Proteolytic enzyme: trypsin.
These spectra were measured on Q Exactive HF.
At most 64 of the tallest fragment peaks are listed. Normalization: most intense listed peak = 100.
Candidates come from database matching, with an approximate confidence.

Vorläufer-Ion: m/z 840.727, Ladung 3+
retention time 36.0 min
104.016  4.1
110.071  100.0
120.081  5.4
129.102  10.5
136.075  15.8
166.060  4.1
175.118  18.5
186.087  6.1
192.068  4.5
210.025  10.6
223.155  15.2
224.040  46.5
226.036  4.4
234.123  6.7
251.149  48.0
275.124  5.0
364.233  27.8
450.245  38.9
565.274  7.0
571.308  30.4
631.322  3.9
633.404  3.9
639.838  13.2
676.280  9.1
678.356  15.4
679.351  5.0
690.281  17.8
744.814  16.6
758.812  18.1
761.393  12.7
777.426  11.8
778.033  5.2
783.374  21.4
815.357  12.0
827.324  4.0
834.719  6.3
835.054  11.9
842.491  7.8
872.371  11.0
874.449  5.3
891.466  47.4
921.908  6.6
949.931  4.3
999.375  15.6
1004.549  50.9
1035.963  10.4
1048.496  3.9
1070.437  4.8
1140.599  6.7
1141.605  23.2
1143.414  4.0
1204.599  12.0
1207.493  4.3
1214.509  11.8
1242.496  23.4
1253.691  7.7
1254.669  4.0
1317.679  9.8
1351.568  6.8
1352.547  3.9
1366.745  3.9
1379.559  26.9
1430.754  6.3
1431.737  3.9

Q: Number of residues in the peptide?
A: The peptide is 22 residues long.

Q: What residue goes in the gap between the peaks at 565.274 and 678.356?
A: Measured gap 113.082 versus residue mass 113.084: a match to leucine or isoleucine (L/I).

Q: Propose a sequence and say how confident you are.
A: GDYGGYRDDSGVHHLNVLDFQR (confidence 0.99)

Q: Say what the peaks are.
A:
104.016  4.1 [unassigned]
110.071  100.0 [imm H]
120.081  5.4 [imm F]
129.102  10.5 [unassigned]
136.075  15.8 [imm Y]
166.060  4.1 [unassigned]
175.118  18.5 [y1]
186.087  6.1 [unassigned]
192.068  4.5 [unassigned]
210.025  10.6 [unassigned]
223.155  15.2 [int(HL-CO)]
224.040  46.5 [unassigned]
226.036  4.4 [unassigned]
234.123  6.7 [unassigned]
251.149  48.0 [int(HL)]
275.124  5.0 [int(HH)]
364.233  27.8 [unassigned]
450.245  38.9 [y3]
565.274  7.0 [y4]
571.308  30.4 [y9(2+)]
631.322  3.9 [y10-NH3(2+)]
633.404  3.9 [unassigned]
639.838  13.2 [y10(2+)]
676.280  9.1 [unassigned]
678.356  15.4 [y5]
679.351  5.0 [unassigned]
690.281  17.8 [b13(2+)]
744.814  16.6 [unassigned]
758.812  18.1 [b14(2+)]
761.393  12.7 [y13(2+)]
777.426  11.8 [y6]
778.033  5.2 [unassigned]
783.374  21.4 [y20(3+)]
815.357  12.0 [b15(2+)]
827.324  4.0 [unassigned]
834.719  6.3 [prec-H2O(3+)]
835.054  11.9 [prec-NH3(3+)]
842.491  7.8 [unassigned]
872.371  11.0 [b16(2+)]
874.449  5.3 [y7-NH3]
891.466  47.4 [y7]
921.908  6.6 [b17(2+)]
949.931  4.3 [unassigned]
999.375  15.6 [b9]
1004.549  50.9 [y8]
1035.963  10.4 [b19(2+)]
1048.496  3.9 [unassigned]
1070.437  4.8 [unassigned]
1140.599  6.7 [unassigned]
1141.605  23.2 [y9]
1143.414  4.0 [unassigned]
1204.599  12.0 [unassigned]
1207.493  4.3 [unassigned]
1214.509  11.8 [a12]
1242.496  23.4 [b12]
1253.691  7.7 [unassigned]
1254.669  4.0 [unassigned]
1317.679  9.8 [unassigned]
1351.568  6.8 [a13]
1352.547  3.9 [unassigned]
1366.745  3.9 [unassigned]
1379.559  26.9 [b13]
1430.754  6.3 [unassigned]
1431.737  3.9 [unassigned]